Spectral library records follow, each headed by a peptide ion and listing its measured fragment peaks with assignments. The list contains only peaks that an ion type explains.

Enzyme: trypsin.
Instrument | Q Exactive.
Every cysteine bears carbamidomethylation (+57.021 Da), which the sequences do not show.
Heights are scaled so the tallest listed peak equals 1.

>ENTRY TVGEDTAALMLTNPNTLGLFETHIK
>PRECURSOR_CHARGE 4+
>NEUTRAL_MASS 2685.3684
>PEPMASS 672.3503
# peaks
[102.055,0.056] = imm(E)
[104.053,0.378] = imm(M)
[110.072,0.182] = imm(H)
[120.081,0.208] = imm(F)
[173.129,1.000] = a2
[187.071,0.104] = int(GE)
[201.123,0.219] = b2
[212.103,0.360] = int(NP)
[216.098,0.129] = int(TN)
[260.196,0.106] = y2
[295.139,0.153] = int(TNP-H2O)
[302.098,0.096] = int(GED)
[313.151,0.271] = int(TNP)
[359.155,0.056] = int(DTAA)
[397.256,0.124] = y3
[498.307,0.211] = y4
[627.341,0.186] = y5
[674.299,0.057] = b7
[685.386,0.200] = y12²⁺
[727.322,0.198] = b8-H2O
[745.332,0.137] = b8
[774.409,0.216] = y6
[840.408,0.148] = b9-H2O
[944.520,0.823] = y8
[1057.592,0.273] = y9
[1158.650,0.204] = y10
[1351.745,0.195] = y12-H2O
[1369.752,0.239] = y12
Conf.: near certain

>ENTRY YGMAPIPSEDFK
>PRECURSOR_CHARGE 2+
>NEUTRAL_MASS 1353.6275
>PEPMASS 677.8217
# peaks
[104.053,0.559] = imm(M)
[120.081,0.310] = imm(F)
[129.103,0.739] = y1-H2O
[130.086,0.312] = y1-NH3
[136.076,0.515] = imm(Y)
[147.113,0.339] = y1
[221.092,0.313] = b2
[294.181,0.118] = y2
[352.133,0.113] = b3
[429.162,0.249] = int(PSED)
[722.336,1.000] = y6
[932.472,0.320] = y8
Conf.: near certain

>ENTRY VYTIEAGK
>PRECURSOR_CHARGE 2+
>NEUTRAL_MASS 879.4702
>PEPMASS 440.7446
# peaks
[102.056,0.049] = imm(E)
[129.103,0.445] = y1-H2O
[130.087,0.121] = y1-NH3
[136.076,1.000] = imm(Y)
[147.113,0.137] = y1
[235.145,0.107] = a2
[275.170,0.061] = y3
[404.216,0.047] = y4
[618.353,0.079] = y6
Conf.: very likely

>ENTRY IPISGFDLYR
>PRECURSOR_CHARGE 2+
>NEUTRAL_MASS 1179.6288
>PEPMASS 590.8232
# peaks
[120.081,0.381] = imm(F)
[136.076,0.176] = imm(Y)
[175.119,0.119] = y1
[183.150,0.598] = a2
[201.124,0.038] = int(IS)
[211.145,0.186] = b2
[292.129,0.039] = int(SGF)
[298.178,0.045] = int(PIS)
[321.157,0.043] = y2-NH3
[338.183,0.017] = y2
[393.249,0.026] = b4-H2O
[407.156,0.041] = int(SGFD)
[451.267,0.186] = y3
[713.357,0.022] = y5
[770.382,0.167] = y6
[857.417,1.000] = y7
[970.501,0.363] = y8
[1067.555,0.138] = y9
Conf.: near certain

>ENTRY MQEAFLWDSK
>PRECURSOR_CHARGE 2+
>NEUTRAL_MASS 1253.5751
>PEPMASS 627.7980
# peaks
[101.070,0.189] = imm(Q)
[102.056,0.058] = imm(E)
[104.054,1.000] = imm(M)
[120.081,0.555] = imm(F)
[129.103,0.334] = y1-H2O
[130.087,0.152] = y1-NH3
[147.113,0.205] = y1
[159.093,0.155] = imm(W)
[191.119,0.057] = int(AF-CO)
[201.087,0.158] = int(EA)
[219.114,0.067] = int(AF)
[233.165,0.065] = int(FL-CO)
[234.146,0.556] = y2
[243.081,0.193] = b2-NH3
[258.109,0.099] = int(QE)
[260.106,0.266] = b2
[261.160,0.071] = int(FL)
[300.172,0.065] = int(LW)
[302.115,0.062] = int(WD)
[329.147,0.065] = int(QEA)
[348.155,0.152] = int(EAF)
[349.173,0.286] = y3
[389.148,0.129] = b3
[535.253,0.375] = y4
[648.337,0.170] = y5
[795.406,0.080] = y6
Conf.: near certain